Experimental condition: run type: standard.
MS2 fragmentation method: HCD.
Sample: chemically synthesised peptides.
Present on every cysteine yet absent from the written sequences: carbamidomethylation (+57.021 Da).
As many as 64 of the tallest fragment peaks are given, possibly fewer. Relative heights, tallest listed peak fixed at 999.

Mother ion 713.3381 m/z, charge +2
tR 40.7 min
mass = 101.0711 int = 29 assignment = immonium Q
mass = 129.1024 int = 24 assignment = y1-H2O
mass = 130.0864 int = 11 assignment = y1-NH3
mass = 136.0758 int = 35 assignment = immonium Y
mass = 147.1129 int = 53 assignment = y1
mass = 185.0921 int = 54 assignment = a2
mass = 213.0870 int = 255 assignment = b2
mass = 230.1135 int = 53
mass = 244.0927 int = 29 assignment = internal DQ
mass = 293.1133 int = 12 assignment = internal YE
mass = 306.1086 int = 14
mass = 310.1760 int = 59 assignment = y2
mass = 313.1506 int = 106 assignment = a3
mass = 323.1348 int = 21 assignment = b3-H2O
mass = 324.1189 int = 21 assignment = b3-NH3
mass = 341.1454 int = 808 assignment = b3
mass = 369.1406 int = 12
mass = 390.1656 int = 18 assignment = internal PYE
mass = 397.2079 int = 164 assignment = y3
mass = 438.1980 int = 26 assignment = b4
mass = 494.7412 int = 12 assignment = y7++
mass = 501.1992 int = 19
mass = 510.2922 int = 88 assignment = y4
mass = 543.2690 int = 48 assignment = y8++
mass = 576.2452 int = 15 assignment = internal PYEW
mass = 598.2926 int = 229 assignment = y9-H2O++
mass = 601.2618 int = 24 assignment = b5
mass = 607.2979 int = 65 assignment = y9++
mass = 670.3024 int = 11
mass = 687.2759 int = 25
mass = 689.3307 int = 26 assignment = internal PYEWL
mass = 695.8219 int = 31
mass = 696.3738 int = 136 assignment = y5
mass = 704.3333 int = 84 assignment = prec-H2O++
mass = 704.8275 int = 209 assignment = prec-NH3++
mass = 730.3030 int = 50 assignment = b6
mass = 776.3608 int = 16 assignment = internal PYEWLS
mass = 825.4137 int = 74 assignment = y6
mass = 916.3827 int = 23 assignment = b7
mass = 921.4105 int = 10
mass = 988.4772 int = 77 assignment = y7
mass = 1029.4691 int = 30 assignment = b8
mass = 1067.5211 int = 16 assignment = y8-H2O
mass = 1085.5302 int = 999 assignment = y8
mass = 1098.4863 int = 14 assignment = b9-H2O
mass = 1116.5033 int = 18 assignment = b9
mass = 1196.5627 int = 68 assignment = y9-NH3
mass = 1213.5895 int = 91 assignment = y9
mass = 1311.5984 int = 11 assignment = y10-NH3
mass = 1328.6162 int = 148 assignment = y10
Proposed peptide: PDQPYEWLSYK (99%)
PTMs: none
Monoisotopic mass: 1424.6612 Da
Cleavages seen: 10 of 10
Observed mass: 1424.662 Da
Residues whose order the peaks leave open: none